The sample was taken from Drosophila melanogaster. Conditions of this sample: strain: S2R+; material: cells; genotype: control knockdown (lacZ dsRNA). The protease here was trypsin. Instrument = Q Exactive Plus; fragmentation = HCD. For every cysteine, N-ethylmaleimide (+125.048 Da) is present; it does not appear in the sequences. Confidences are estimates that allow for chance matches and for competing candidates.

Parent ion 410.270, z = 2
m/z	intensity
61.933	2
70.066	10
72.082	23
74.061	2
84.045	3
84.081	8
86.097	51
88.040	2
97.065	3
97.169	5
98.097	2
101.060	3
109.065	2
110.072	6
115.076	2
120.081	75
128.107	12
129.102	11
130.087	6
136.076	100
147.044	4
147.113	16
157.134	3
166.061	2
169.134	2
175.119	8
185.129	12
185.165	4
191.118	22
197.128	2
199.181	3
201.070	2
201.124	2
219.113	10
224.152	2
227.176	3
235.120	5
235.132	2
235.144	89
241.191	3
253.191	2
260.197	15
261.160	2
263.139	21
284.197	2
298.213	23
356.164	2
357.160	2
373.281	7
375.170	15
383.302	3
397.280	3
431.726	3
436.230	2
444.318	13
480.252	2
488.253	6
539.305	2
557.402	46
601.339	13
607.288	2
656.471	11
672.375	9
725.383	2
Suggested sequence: YVIALLK (prob. 50%); or YVLALLK (prob. 50%)
Mass alone cannot separate the I and L versions.
Measured neutral mass: 818.525 Da
Peak annotations, taking the likeliest candidate: 136.08 Imm-Y; 235.14 a2; 86.10 Imm-L/I; 557.40 y5; 72.08 Imm-V; 298.21 int IAL; 263.14 b2; 147.11 y1; 260.20 y2; 444.32 y4; 185.13 int IA; 129.10 y1-H2O; 656.47 y6; 84.08 Imm-K-NH3; 373.28 y3; 130.09 y1-NH3; 397.28 int VIAL; 227.18 int LL; 199.18 int LL-CO; 157.13 int IA-CO; 284.20 int VIA